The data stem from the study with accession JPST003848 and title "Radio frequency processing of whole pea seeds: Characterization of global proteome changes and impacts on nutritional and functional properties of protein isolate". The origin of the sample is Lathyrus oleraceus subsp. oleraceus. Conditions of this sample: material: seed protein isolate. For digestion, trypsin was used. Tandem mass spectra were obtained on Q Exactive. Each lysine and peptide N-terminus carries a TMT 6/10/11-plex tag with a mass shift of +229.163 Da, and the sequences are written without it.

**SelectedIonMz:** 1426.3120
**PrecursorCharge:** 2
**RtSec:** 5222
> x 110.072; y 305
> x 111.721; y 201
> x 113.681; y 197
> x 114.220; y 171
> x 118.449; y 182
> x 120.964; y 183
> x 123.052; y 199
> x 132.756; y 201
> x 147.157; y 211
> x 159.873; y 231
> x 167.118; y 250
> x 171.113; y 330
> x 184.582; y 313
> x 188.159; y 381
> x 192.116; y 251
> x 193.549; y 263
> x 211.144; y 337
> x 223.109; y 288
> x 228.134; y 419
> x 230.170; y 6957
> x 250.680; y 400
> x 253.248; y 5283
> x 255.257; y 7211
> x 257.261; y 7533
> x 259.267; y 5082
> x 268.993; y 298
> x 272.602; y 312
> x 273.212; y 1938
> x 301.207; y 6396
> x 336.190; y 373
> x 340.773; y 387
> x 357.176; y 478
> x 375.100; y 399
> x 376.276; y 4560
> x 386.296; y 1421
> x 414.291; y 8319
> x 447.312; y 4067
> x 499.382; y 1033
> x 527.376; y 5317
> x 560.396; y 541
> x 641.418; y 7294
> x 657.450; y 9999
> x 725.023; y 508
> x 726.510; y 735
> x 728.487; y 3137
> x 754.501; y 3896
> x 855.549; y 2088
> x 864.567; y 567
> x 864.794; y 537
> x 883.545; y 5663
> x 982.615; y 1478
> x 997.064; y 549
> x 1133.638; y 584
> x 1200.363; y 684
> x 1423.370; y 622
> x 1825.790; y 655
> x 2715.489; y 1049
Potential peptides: {"ALLNLEVTGNVAGIDGDEIAPLAK": "confident, 99%"}
Modifications: only the fixed ones
Calculated monoisotopic mass: 2850.6108 Da
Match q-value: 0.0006
Order not shown by the fragments: T8-I19
What each peak is: 171.113 internal-VA; 211.144 internal-PL; 228.134 internal-LN; 230.170 cleaved tag; 273.212 a1; 301.207 b1; 357.176 internal-NLE; 376.276 y1; 386.296 a2; 414.291 b2; 447.312 y2; 499.382 a3; 527.376 b3; 560.396 y3; 641.418 b4; 657.450 y4; 726.510 a5; 728.487 y5; 754.501 b5; 855.549 a6; 883.545 b6; 982.615 b7